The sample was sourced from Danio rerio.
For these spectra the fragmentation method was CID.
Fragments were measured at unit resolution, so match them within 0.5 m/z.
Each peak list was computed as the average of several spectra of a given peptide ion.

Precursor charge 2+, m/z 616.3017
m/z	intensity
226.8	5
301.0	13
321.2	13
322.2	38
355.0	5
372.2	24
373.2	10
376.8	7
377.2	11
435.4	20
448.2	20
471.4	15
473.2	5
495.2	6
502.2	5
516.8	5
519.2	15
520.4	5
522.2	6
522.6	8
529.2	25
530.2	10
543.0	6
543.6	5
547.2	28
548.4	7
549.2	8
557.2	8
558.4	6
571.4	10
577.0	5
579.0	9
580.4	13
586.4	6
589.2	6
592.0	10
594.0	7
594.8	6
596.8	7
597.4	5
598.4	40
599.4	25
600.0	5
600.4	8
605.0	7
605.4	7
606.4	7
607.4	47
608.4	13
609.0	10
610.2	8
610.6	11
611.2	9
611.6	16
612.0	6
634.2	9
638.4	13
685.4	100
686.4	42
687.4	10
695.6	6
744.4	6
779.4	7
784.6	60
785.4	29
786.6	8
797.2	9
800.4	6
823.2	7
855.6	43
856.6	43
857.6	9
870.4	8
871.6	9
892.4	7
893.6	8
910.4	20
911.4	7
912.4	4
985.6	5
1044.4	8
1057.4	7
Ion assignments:
- y2, 322.2
- y3, 435.4
- y4, 598.4
- y5, 685.4
- y6, 784.6
- y7, 855.6
- y9^2, 522.6
- b4, 377.2
- b5, 448.2
- b6, 547.2
- b7, 634.2
- b9, 910.4
- b10, 1057.4
- y4-18, 580.4
- b6-18, 529.2
- b8-18, 779.4
- b9-18, 892.4
- prec-18^2, 607.4
- b6-18 13C, 530.2
- y5 13C, 686.4
- y6 13C, 785.4
- b9 13C, 911.4
Leading candidate: GMGMAVSYLFR
Confidence in the match: 0.99
Alternatives: none in contention
Modifications: none
Formula: C55H86N14O14S2
Explained intensity: 52%
Backbone bonds with an ion: 8 of 10